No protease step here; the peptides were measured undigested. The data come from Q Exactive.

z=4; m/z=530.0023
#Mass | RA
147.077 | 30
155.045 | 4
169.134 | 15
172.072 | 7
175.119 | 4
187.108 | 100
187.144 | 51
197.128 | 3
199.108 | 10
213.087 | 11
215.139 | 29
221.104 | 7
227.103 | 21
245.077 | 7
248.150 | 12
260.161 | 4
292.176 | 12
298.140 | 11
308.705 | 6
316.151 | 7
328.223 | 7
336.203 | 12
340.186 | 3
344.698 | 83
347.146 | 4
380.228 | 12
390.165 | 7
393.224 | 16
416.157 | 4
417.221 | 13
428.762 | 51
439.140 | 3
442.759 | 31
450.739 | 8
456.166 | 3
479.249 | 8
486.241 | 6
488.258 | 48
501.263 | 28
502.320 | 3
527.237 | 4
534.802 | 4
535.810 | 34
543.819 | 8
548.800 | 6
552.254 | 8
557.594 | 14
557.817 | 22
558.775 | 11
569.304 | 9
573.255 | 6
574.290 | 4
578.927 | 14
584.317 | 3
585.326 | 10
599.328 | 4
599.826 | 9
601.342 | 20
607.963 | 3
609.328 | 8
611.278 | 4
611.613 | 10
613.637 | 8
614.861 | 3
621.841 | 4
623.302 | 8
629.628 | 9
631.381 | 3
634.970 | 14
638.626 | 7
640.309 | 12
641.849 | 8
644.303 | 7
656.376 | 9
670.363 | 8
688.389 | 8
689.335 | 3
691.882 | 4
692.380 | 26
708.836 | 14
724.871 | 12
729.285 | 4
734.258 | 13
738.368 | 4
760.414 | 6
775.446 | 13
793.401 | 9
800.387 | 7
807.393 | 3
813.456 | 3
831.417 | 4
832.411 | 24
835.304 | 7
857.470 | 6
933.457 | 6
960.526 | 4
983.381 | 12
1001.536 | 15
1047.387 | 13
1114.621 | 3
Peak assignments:
y2 +PA	187.11
y9^2	535.81
y11^2 +PD	641.85
y12^2 +T	692.38
y14^2 +YD	831.42
b2 +GN	172.07
b4 +M(+15.99)H	456.17
b6 +YD	734.26
b7 +T	835.30
b9 +PD	1047.39
b14^3	578.93
b15^3 +P	611.28
b16^3 +V	644.30
y10-18^2	584.32
b2-17	155.05
b4-17	439.14
b9-64	983.38
internal HYD	416.16
Proposed sequence: GNM(+15.99)HYDTPDIRRFDPVPA, highly likely
Chemical formula: C92H137N27O29S
Precursor mass error: +0.2 ppm
Backbone bonds with an ion: 8 of 17
Species: Mus musculus
Observed mass: 2115.980 Da